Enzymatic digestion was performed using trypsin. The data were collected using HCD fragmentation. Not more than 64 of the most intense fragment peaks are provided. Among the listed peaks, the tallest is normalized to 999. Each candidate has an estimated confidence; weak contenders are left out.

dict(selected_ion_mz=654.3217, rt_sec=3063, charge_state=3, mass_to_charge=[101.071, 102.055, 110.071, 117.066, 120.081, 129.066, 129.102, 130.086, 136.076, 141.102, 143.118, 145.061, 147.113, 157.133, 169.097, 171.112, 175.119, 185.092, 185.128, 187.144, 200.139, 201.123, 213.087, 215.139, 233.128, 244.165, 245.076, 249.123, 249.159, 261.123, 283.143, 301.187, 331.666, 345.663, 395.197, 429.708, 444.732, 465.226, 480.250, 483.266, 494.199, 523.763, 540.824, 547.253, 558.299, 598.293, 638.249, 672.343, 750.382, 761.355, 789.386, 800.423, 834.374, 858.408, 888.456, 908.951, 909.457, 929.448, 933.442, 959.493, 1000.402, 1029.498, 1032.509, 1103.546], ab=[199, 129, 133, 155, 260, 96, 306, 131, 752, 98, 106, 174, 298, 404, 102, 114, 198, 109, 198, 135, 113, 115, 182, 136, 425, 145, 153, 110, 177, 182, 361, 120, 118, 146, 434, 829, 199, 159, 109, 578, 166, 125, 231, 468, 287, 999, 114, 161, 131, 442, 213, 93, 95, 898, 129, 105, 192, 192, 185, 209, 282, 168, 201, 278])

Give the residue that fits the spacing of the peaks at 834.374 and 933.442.
The separation is 99.068, consistent with valine (V) at residue mass 99.068.

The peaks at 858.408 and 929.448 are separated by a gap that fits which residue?
With a residue mass of 71.037, alanine (A) matches the gap of 71.040.

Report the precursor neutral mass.
Multiplying (m/z − 1.00728) by 3 gives a neutral mass of 1959.943 Da.

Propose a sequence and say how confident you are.
GSPDGSHPVVVAPYN(+0.98)GGPPR
Estimated confidence: 99%

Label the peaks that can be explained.
  175.119 y1
  483.266 y5
  598.293 y6
  761.355 y7
  858.408 y8
  429.708 y8^2+
  929.448 y9
  465.226 y9^2+
  908.951 y18^2+
  145.061 b2
  638.249 b7
  834.374 b9
  933.442 b10
  1032.509 b11
  1103.546 b12
  117.066 a2
  141.102 int. AP-CO
  143.118 int. VA-CO
  169.097 int. AP
  171.112 int. VA
  185.092 int. SP
  213.087 int. PD
  233.128 int. PY-CO
  261.123 int. PY
  494.199 int. PDGSH
  110.071 immonium H
  136.076 immonium Y
  909.457 y18^2+ 13C